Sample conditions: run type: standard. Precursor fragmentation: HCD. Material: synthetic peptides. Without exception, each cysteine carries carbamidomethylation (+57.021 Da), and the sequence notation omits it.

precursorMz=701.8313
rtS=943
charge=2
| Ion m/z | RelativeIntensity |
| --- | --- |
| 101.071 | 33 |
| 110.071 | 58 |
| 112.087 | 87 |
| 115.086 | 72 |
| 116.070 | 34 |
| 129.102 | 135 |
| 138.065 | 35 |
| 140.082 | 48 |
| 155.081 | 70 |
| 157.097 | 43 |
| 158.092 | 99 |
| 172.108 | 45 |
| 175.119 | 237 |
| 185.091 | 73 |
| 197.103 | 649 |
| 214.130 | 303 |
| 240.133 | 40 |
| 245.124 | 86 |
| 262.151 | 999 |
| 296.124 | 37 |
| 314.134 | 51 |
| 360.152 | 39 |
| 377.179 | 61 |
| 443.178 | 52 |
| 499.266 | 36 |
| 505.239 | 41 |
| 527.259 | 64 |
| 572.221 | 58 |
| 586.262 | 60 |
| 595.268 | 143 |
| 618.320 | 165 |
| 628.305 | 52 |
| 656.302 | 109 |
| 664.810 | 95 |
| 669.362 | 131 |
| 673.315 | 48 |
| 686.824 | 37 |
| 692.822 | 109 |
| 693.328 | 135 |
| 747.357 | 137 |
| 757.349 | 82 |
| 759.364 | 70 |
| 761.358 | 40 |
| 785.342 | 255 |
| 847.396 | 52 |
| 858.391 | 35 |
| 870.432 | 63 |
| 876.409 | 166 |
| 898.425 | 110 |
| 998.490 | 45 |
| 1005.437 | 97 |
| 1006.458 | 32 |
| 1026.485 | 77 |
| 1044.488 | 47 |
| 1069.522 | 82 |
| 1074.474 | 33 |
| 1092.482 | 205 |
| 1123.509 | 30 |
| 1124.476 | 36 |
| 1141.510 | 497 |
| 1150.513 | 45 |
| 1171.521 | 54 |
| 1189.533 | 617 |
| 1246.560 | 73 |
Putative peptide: GRPSEEELQDSR
ID confidence: 0.99
PTMs: none; Calculated mass: 1401.6484 Da; Bond coverage: 10 of 11; Neutral mass: 1401.648 Da
Assignments: 101.071 is immonium Q; 112.087 is immonium R-NH3; 157.097 is internal-PS-CO; 158.092 is y1-NH3; 175.119 is y1; 185.091 is internal-PS; 197.103 is b2-NH3; 214.130 is b2; 245.124 is y2-NH3; 262.151 is y2; 296.124 is internal-PSE-H2O; 314.134 is internal-PSE; 360.152 is y3-NH3; 377.179 is y3; 443.178 is internal-PSEE; 499.266 is a5; 505.239 is y4; 527.259 is b5; 572.221 is internal-PSEEE; 586.262 is y10-H2O++; 595.268 is y10++; 618.320 is y5; 628.305 is a6; 656.302 is b6; 664.810 is y11-NH3++; 673.315 is y11++; 692.822 is precursor-H2O++; 693.328 is precursor-H2O++ M+1; 747.357 is y6; 757.349 is a7; 785.342 is b7; 858.391 is y7-H2O; 870.432 is a8; 876.409 is y7; 898.425 is b8; 998.490 is a9; 1026.485 is b9; 1074.474 is y9-H2O; 1092.482 is y9; 1123.509 is b10-H2O; 1124.476 is b10-NH3; 1141.510 is b10; 1171.521 is y10-H2O; 1189.533 is y10